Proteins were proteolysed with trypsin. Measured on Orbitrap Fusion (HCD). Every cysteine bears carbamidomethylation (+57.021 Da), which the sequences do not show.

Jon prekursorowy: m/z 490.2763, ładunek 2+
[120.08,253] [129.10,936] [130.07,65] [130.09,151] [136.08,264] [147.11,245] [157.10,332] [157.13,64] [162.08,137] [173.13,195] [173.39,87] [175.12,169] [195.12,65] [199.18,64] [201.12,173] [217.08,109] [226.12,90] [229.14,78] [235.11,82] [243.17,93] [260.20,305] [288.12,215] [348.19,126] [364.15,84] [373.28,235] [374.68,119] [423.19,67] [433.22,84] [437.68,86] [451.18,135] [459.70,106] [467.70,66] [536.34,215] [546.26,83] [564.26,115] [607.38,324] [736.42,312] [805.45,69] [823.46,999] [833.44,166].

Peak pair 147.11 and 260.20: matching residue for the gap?
Here the gap is 113.09, a match for leucine or isoleucine (L/I) with its residue mass of 113.08.

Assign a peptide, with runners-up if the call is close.
(carb)-LSEFSLLK [0.90]

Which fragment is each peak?
* 147.11 = y(1)
* 260.20 = y(2)
* 373.28 = y(3)
* 607.38 = y(5)
* 736.42 = y(6)
* 823.46 = y(7)
* 157.10 = b(1)
* 833.44 = b(7)
* 130.09 = y(1)-NH3
* 243.17 = y(2)-NH3
* 805.45 = y(7)-H2O
* 226.12 = b(2)-H2O
* 129.10 = a(1)
* 173.13 = SL-CO internal
* 201.12 = SL internal
* 217.08 = SE internal
* 235.11 = FS internal
* 348.19 = FSL internal
* 364.15 = SEF internal
* 451.18 = SEFS internal
* 120.08 = imm(F)